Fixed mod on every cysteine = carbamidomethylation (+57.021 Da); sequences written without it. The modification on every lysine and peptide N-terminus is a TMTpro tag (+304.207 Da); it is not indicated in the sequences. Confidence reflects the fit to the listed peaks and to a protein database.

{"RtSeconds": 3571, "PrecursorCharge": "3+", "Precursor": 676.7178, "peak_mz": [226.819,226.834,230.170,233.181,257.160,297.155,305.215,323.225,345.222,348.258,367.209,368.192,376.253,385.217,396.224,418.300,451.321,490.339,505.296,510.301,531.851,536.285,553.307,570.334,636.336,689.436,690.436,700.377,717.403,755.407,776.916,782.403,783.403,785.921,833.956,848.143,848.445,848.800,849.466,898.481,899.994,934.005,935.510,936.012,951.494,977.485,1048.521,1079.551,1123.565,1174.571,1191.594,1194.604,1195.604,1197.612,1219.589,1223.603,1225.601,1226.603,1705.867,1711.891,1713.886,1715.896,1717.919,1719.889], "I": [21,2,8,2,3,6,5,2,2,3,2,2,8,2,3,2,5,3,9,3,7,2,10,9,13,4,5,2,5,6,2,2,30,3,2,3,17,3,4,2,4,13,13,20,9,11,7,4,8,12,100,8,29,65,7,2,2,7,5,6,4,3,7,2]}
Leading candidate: GGMTEADKATLLGR
Confidence: high
Runners-up: none found
Modified residues: only the fixed ones
Precursor error: -0.7 ppm
Cleavages seen: 4 of 13
Protein match: 3-hydroxybutyryl-CoA dehydrogenase (Bd1850, Q6MM00)
Protein's organism: Bdellovibrio bacteriovorus
Measured neutral mass: 2027.132 Da
Order taken from the database: G2-D7, K8-T10, L12-R14
Fragment assignments: 531.851 y7 2+, 305.215 intact tag, 785.921 b10 2+, 776.916 b10-H2O 2+, 833.956 y13 2+, 345.222 y3
Probably co-isolated: AEMFPAQVR, charge 2, m/z 676.87; its peaks: 505.296 b2, 570.334 y5, 636.336 b3, 717.403 y6, 783.403 b4, 848.445 y7, 951.494 b6, 977.485 y8, 1079.551 b7

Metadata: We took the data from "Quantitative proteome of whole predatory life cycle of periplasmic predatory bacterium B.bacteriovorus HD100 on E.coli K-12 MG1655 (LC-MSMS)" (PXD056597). Sample from Bdellovibrio bacteriovorus HD100. Experimental condition: strain: HD100 and K-12 MG1655; material: cell pellet; genotype: wild type; medium: Ca/HEPES buffer. Protease: trypsin. The experiment used Orbitrap Fusion Lumos as its mass spectrometer.